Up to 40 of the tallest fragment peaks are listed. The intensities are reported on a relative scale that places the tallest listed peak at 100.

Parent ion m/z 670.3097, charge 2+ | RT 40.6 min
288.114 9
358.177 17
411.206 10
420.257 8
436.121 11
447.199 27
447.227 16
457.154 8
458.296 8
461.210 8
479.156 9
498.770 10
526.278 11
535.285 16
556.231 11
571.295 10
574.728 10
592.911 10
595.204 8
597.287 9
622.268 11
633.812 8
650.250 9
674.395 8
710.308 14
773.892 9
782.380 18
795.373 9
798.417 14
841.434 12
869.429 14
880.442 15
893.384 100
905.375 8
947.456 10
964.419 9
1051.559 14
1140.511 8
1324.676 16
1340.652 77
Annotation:
- 622.268: y6
- 893.384: y9
- 447.199: y9(2+)
- 964.419: y10
- 447.227: b4
- 358.177: b3-H2O
Likeliest peptide: EVFAPSSDASSDK
Chance of being right: 0.90
Mods: none
Precursor mass error: +8.1 ppm
Matched intensity: 29%
Backbone bonds with an ion: 3 of 12
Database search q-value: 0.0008
Taxon: Schizosaccharomyces pombe
Precursor neutral mass: 1338.605 Da

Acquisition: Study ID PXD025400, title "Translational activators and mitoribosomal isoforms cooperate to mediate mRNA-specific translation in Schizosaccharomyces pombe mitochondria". The specimen is from Schizosaccharomyces pombe 927. The proteins were cleaved with trypsin. Instrument for these spectra: timsTOF Pro.